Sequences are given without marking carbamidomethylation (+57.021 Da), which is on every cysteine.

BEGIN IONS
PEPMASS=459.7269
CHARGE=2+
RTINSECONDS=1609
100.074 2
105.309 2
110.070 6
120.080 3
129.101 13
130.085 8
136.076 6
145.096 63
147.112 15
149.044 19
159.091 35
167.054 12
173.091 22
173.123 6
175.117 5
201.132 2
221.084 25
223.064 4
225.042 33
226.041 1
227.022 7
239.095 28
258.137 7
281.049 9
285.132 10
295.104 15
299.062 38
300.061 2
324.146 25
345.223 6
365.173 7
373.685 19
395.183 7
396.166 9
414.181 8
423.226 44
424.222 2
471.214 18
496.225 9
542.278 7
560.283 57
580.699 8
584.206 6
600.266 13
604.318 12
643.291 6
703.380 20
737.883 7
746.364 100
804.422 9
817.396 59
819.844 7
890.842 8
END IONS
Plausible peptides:
* TAWHFEK	firm
Elemental formula: C44H59N11O11
Matched intensity: 61%
Bond coverage: 6 of 6
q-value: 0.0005
Taxon: Drosophila melanogaster
Precursor neutral mass: 917.439 Da
Stretches of unproven order: none
Assigned peaks:
ion	m/z
y5	746.364
a2	145.096
y6	817.396
y4	560.283
y3	423.226
W immonium	159.091
internal WH	324.146
b2	173.091
y5 2+	373.685
internal WHF	471.214
y1	147.112
y1-H2O	129.101
internal HF	285.132
b4	496.225
y1-NH3	130.085
internal AWH	395.183
y4-H2O	542.278
y5-NH3 2+	365.173
b5	643.291
H immonium	110.070
F immonium	120.080

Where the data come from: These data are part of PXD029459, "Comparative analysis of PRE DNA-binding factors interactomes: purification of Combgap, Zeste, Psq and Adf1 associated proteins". The sample was obtained from Drosophila melanogaster. Experimental condition: strain: S2 cells; material: nuclear extract; extract: immunoprecipitation eluate. Proteins were cut into peptides with trypsin. Analysis was carried out on Orbitrap Fusion Lumos.